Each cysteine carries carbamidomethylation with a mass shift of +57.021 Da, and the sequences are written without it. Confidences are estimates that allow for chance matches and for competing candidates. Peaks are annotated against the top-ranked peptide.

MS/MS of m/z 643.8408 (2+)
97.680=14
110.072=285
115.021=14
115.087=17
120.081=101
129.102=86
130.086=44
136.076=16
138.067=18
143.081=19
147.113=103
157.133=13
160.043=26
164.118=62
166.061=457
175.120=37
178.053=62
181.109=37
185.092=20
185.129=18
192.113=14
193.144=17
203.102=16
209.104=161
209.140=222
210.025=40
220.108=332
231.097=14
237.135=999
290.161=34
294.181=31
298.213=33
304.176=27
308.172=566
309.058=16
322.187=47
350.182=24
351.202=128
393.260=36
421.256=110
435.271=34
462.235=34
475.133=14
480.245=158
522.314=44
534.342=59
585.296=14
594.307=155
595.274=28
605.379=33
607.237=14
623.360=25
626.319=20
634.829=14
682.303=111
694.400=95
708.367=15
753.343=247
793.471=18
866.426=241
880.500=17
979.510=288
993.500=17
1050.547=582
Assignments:
* 110.07 = imm. H
* 120.08 = imm. F
* 129.10 = y1-H2O
* 130.09 = y1-NH3
* 147.11 = y1
* 157.13 = internal AL-CO
* 181.11 = internal HA-CO
* 185.13 = internal AL
* 209.10 = internal HA
* 209.14 = a2
* 237.14 = b2
* 290.16 = b3-H2O
* 294.18 = y2
* 298.21 = internal ALL
* 308.17 = b3
* 322.19 = internal HAL
* 351.20 = y3
* 393.26 = a4
* 421.26 = b4
* 435.27 = internal HALL
* 462.24 = y4-H2O
* 480.25 = y4
* 534.34 = b5
* 585.30 = y11-H2O++
* 594.31 = y11++
* 595.27 = y5
* 605.38 = b6
* 682.30 = y6
* 753.34 = y7
* 866.43 = y8
* 979.51 = y9
* 993.50 = b10
* 1050.55 = y10
Putative IDs:
  VHALLASDEGFK [almost certain]
Mods: none
Chemical formula: C58H91N15O18
Cleavages seen: 11 of 11
Protein: Uncharacterized protein (LtaPh_1507700, A0A640KDV4)
Protein's organism: Leishmania tarentolae
Neutral mass: 1285.667 Da

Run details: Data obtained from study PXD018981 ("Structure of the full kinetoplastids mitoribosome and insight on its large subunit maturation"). The study's record names Leishmania tarentolae and Trypanosoma cruzi cruzi. The digest was prepared with trypsin. The instrument in this experiment was Q Exactive.